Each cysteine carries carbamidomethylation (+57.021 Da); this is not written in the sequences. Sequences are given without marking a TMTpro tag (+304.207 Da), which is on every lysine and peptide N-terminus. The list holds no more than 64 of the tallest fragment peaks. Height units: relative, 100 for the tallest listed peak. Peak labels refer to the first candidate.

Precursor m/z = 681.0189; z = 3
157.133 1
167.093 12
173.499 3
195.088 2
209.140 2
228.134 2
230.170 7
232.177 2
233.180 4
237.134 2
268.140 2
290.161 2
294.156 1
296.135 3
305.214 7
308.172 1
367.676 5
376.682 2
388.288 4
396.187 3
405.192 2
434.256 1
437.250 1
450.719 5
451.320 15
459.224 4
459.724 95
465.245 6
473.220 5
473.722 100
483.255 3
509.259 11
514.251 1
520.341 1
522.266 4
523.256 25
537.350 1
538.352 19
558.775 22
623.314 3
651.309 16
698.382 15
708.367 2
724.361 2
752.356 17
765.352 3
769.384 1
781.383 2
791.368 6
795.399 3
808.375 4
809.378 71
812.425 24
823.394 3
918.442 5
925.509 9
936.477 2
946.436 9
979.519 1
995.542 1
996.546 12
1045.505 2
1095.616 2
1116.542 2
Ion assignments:
* 451.320 = y1 +K
* 538.352 = y2 +S
* 698.382 = y3 +C
* 812.425 = y4 +N
* 925.509 = y5 +I
* 996.546 = y6 +A
* 1095.616 = y7 +V
* 465.245 = b1 +C
* 522.266 = b2 +G
* 651.309 = b3 +E
* 752.356 = b4 +T
* 809.378 = b5 +G
* 946.436 = b6 +H
* 473.722 = b6²⁺
* 1045.505 = b7 +V
* 523.256 = b7²⁺
* 1116.542 = b8 +A
* 558.775 = b8²⁺
* 520.341 = y2-H2O
* 795.399 = y4-NH3
* 979.519 = y6-NH3
* 791.368 = b5-H2O
* 514.251 = b7-H2O²⁺
* 437.250 = a1
* 623.314 = a3
* 724.361 = a4
* 781.383 = a5
* 918.442 = a6
* 167.093 = int. GH-CO
* 195.088 = int. GH
* 209.140 = int. HV-CO
* 228.134 = int. IN
* 237.134 = int. HV
* 294.156 = int. GHV
* 296.135 = int. TGH
* 308.172 = int. HVA
* 305.214 = tag ion
Suggested sequence: CGETGHVAINCSK
Confidence in the match: high
Precursor error: -1.4 ppm
Share of listed intensity explained: 71%
Measured neutral mass: 2040.035 Da

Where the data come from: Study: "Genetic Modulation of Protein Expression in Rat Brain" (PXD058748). The sample analysed here came from Rattus norvegicus. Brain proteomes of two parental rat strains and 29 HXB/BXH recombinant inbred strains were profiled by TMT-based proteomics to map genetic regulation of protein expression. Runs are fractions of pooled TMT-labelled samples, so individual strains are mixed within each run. Sample details: material: whole brain. Proteins were proteolysed with trypsin. Instrument and fragmentation method: Orbitrap Fusion, HCD.